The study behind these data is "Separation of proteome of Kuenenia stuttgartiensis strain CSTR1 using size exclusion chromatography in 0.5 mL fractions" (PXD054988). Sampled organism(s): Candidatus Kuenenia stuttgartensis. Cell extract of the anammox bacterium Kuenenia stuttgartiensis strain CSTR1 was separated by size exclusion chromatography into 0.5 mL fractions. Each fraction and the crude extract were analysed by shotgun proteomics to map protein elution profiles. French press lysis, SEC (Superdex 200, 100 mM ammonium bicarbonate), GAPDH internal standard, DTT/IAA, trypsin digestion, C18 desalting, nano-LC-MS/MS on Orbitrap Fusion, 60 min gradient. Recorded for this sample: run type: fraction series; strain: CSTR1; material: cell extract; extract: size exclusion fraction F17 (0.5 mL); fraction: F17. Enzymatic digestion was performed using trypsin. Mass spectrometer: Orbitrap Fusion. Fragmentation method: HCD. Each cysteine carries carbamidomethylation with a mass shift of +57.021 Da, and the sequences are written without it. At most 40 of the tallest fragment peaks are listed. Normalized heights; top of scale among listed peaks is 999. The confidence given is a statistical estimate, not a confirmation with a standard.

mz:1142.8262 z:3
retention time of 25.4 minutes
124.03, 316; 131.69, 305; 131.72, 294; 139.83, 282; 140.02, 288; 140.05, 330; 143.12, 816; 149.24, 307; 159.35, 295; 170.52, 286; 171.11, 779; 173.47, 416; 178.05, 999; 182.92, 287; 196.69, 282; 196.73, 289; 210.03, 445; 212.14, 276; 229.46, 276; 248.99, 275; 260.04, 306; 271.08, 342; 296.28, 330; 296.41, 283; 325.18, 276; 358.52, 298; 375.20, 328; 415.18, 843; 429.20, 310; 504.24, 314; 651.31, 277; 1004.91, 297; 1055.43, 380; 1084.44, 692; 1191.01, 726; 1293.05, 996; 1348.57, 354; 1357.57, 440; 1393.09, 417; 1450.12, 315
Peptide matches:
#1 AVEDLNAEGFGTLTSQDHQDVDGCSEFENNK [fairly confident, 90%]
Modifications: only the fixed ones; Calculated monoisotopic mass: 3425.4590 Da; Mass error: -0.6 ppm; Matched intensity: 49%; Protein match: Nitrite:nitrate oxidoreductase subunit gamma (narI, A0A6G7GKX0); Position in protein: 231-261; Protein's organism: Kuenenia stuttgartiensis; Order not fixed by the main ion series: A1-V2, E3-D4, G9-F10, G11-L13, S15-D22, G23-E26, N29-K31
Peaks accounted for: y3 +NNK = 375.20, y4 +E = 504.24, y5 +F = 651.31, y9 = 1084.44, y17(2+) = 1004.91, y18(2+) +T = 1055.43, y21(2+) +GTL = 1191.01, y23(2+) +GF = 1293.05, y24(2+) +E = 1357.57, y25(2+) +A = 1393.09, y26(2+) +N = 1450.12, b2 +AV = 171.11, b4 +ED = 415.18, y24-H2O(2+) = 1348.57, a2 = 143.12